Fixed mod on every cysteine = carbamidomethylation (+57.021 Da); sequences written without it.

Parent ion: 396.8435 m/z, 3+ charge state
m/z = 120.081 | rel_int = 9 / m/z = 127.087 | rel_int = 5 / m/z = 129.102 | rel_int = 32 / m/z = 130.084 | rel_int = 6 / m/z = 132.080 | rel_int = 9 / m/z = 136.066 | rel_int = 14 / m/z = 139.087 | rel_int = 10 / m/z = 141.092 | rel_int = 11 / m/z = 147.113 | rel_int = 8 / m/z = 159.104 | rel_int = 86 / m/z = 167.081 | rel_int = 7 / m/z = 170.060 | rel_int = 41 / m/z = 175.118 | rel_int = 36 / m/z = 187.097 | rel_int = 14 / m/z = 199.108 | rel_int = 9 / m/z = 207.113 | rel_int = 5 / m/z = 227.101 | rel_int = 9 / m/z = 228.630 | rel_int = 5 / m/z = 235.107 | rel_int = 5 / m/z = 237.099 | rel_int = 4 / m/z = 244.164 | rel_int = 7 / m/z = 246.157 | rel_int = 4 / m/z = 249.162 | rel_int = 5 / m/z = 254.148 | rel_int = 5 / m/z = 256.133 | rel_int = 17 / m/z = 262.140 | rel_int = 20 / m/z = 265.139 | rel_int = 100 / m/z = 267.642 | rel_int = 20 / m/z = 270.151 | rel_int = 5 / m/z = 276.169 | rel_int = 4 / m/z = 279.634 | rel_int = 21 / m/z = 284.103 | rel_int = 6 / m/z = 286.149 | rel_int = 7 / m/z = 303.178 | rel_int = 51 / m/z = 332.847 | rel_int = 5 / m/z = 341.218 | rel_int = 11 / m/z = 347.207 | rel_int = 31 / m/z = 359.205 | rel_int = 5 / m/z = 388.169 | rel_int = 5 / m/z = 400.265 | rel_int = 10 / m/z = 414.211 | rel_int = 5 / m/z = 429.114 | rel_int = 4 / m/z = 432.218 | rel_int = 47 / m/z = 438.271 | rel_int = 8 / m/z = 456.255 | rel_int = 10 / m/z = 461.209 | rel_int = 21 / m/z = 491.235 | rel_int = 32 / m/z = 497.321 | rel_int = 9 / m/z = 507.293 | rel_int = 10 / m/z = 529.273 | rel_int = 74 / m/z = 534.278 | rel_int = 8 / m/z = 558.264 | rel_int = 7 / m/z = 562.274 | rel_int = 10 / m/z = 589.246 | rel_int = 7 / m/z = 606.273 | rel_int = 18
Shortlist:
1) GHS[+79.9663]IGGAPEQR - secure, 99%
PTMs: phosphorylation on S3; Formula: C45H74N17O19P; Calculated monoisotopic mass: 1187.5085 Da; Protein's organism: Homo sapiens; Stretches of unproven order: G1-A7
Peak assignments:
175.118 → y1+
303.178 → y2+
432.218 → y3+
529.273 → y4+
265.139 → y4++
286.149 → y2-NH3+
414.211 → y3-H2O+
256.133 → y4-H2O++
491.235 → b6-H3PO4+
562.274 → b7-H3PO4+
199.108 → int PE-CO
227.101 → int PE

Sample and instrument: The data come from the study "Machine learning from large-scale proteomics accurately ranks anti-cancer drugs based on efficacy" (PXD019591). The material is from Homo sapiens. Proteolytic enzyme: trypsin. Instrument of acquisition: Q Exactive Plus.